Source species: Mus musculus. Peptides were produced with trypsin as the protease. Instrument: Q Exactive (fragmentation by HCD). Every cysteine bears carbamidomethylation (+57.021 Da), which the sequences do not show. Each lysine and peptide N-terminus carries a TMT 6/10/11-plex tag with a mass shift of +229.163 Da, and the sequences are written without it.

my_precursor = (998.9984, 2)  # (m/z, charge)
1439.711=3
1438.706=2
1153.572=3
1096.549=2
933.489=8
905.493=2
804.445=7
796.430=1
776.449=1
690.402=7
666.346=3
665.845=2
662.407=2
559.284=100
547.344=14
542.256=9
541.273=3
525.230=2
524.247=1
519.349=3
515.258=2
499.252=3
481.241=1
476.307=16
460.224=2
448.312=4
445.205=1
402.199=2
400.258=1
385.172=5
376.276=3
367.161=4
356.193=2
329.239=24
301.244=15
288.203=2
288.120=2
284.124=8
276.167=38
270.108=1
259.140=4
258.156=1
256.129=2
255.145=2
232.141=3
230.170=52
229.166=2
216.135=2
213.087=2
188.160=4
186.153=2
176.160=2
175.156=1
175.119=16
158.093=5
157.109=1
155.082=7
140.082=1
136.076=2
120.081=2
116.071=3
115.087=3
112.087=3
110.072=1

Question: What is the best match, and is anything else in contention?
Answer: {"VFAE[+14.0157]NEYGIGDPGETR": "strong"}

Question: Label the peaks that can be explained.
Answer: 559.284 y5+, 230.170 intact tag, 276.167 y2+, 329.239 b1+, 476.307 b2+, 175.119 y1+, 301.244 a1+, 547.344 b3+, 542.256 y5-NH3+, 284.124 internal-PGE, 933.489 b6+, 155.082 internal-PG, 690.402 b4+, 804.445 b5+, 158.093 y1-NH3+, 385.172 internal-PGET, 448.312 a2+, 259.140 y2-NH3+, 541.273 y5-H2O+, 519.349 a3+, 1153.572 b8+, 1439.711 b11+ isotope, 112.087 imm R-NH3, 120.081 imm F, 905.493 a6+, 662.407 a4+, 1096.549 b7+, 288.120 internal-GET, 1438.706 b11+, 213.087 internal-DP, 136.076 imm Y, 157.109 y1-H2O+, 258.156 y2-H2O+, 445.205 y4-NH3+, 270.108 internal-GDP, 776.449 a5+

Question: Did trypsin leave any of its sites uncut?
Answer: Missed sites: 0.

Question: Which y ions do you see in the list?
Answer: y1, y2 and y5.

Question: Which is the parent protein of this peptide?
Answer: Titin (Ttn, A2ASS6), residues 21649 to 21664.

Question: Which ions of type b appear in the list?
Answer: b1, b2, b3, b4, b5, b6, b7, b8 and b11.